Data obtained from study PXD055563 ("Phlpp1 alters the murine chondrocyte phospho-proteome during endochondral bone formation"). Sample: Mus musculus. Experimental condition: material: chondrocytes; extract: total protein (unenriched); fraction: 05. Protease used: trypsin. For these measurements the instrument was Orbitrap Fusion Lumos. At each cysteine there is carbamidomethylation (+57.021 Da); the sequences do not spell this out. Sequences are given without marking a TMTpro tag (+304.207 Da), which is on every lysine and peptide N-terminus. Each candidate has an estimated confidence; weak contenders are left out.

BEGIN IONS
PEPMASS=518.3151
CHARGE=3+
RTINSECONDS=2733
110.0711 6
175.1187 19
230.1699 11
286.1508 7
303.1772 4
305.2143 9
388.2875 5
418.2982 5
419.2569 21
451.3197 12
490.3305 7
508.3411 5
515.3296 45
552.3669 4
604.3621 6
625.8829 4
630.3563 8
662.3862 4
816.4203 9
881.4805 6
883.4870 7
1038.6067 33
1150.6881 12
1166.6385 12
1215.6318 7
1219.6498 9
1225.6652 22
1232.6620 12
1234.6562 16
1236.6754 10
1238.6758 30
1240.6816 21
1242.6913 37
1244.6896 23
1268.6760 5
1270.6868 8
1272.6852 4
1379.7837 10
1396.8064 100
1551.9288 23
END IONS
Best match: KGEDLVQR
P(correct): 0.99
Elemental formula: C55[13C]14H119N15[15N]4O20 | Monoisotopic mass: 1551.9230 Da | Share of listed intensity explained: 23% | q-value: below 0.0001 | Source protein: Utrophin (Utrn, E9Q6R7) | Protein positions: 2038-2045
Fragment matches: y1 175.1187, y2 303.1772, y4 515.3296, y5 630.3563, y7 816.4203, b4 1038.6067, b6^2 625.8829, y2-NH3 286.1508, intact tag 305.2143